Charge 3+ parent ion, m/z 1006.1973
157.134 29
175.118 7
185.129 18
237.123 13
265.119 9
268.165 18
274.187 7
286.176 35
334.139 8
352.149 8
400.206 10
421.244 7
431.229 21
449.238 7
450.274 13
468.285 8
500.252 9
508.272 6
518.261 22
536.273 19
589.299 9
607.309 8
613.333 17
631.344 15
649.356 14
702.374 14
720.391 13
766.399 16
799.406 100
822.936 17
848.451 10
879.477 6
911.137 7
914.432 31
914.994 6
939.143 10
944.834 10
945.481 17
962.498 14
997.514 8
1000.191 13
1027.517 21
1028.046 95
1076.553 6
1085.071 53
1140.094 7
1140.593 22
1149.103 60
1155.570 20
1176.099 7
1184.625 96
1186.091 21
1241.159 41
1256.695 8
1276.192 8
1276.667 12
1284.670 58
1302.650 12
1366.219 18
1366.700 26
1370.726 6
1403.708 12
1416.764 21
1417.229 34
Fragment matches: 799.406: y7 | 1184.625: y21(2+) | 1028.046: y18(2+) | 1149.103: y20(2+) | 1284.670: y23(2+) | 1085.071: y19(2+) | 1241.159: y22(2+) | 286.176: b3 | 914.432: y8 | 157.134: a2 | 518.261: b5-H2O | 1140.593: y20-NH3(2+) | 431.229: b4-H2O | 1027.517: y9 | 1155.570: y10 | 536.273: b5 | 185.129: b2 | 268.165: b3-H2O | 1366.219: y24(2+) | 945.481: b9-NH3 | 822.936: y14(2+) | 766.399: y13(2+) | 631.344: b6-H2O | 962.498: b9 | 702.374: b7-H2O | 649.356: b6 | 237.123: int(TY-CO) | 1000.191: precursor-H2O(3+) | 720.391: b7 | 1302.650: y11 | 1403.708: y12 | 400.206: y7(2+) | 848.451: b8 | 265.119: int(TY) | 352.149: int(TYS) | 334.139: int(TYS-H2O) | 911.137: y24(3+) | 1140.094: y20-H2O(2+) | 1176.099: y21-NH3(2+) | 175.118: y1 | 421.244: a4 | 449.238: b4 | 274.187: y2 | 879.477: y15(2+) | 914.994: y16(2+) | 1076.553: y19-NH3(2+)
Putative peptide: AITYSLAQNPEAILKTFQIDPQNGEVR [99%]
Chemical formula: C134H214N36O43
Calculated mass: 3015.5665 Da
Error: +1.2 ppm
Bond coverage: 20 of 26
Order not shown by the fragments: A1-I2, P10-E11, P21-E25

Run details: Recorded for this sample: run type: standard. Fragmentation | HCD. The sample consists of synthetic peptides.